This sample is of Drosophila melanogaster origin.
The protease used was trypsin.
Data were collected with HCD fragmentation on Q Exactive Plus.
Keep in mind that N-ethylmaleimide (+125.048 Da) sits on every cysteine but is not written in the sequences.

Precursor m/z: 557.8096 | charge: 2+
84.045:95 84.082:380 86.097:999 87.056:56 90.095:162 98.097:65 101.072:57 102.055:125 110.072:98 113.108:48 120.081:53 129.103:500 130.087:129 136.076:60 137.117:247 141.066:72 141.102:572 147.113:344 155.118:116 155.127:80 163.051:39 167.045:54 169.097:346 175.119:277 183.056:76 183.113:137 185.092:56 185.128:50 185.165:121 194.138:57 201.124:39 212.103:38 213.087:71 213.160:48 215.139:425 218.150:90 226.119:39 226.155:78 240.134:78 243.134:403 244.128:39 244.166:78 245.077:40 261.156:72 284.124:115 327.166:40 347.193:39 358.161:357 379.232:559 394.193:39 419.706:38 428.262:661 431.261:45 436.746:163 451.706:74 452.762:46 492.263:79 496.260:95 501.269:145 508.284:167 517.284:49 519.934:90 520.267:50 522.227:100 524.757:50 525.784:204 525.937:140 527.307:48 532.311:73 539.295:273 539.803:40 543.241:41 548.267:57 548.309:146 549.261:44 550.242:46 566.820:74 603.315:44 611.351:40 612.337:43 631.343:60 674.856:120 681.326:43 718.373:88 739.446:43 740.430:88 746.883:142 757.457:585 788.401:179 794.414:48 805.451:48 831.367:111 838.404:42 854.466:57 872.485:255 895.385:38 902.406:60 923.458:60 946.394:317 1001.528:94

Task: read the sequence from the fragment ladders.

Neutral mass 1113.605 Da (precursor m/z 557.8096, 2+).

The y ions, taken from the C-terminus, build up from water plus a proton (19.018):
y1 147.113: +128.095 = K
y2 261.156: +114.043 = N
y4 431.261: +170.105 = possibly A + V, or G + L/I (order not shown)
y5 532.311: +101.050 = T
y7 757.457: +225.146 = possibly K + P (order not shown)
y8 872.485: +115.028 = D
y9 1001.528: +129.043 = E
The whole peptide (MH+) lies 113.08 above the last y ion, matching L/I

Starting from a proton (1.007), the b series reads from the N-terminus:
b2 243.134: +242.127 = possibly E + L/I, or K + N (order not shown)
b3 358.161: +115.027 = D
b ion 854.466: +496.305 = an open gap
From the last b ion to the whole peptide (MH+, less water): 242.14 = possibly E + L/I, or K + N (order not shown)

Reading, N- to C-terminus: LED{225.146}T{170.105}NK (unresolved stretches are given as masses). Each L may be isoleucine.

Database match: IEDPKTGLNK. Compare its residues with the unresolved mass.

The gap of 225.146 is PK, calculated 225.148.
The gap of 170.105 is GL, calculated 170.106.
The whole peptide comes to 1113.603 Da, against 1113.605 measured.

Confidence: 0.99
Annotated peaks: 147.11 y1, 261.16 y2, 431.26 y4, 532.31 y5, 757.46 y7, 379.23 y7²⁺, 872.49 y8, 436.75 y8²⁺, 1001.53 y9, 501.27 y9²⁺, 243.13 b2, 358.16 b3, 854.47 b8, 129.10 y1-H2O, 130.09 y1-NH3, 244.13 y2-NH3, 739.45 y7-H2O, 740.43 y7-NH3, 492.26 y9-H2O²⁺, 215.14 a2, 611.35 int. PKTGLN, 84.05 E-H2O immonium, 84.08 K-NH3 immonium, 86.10 L/I immonium, 87.06 N immonium, 102.06 E immonium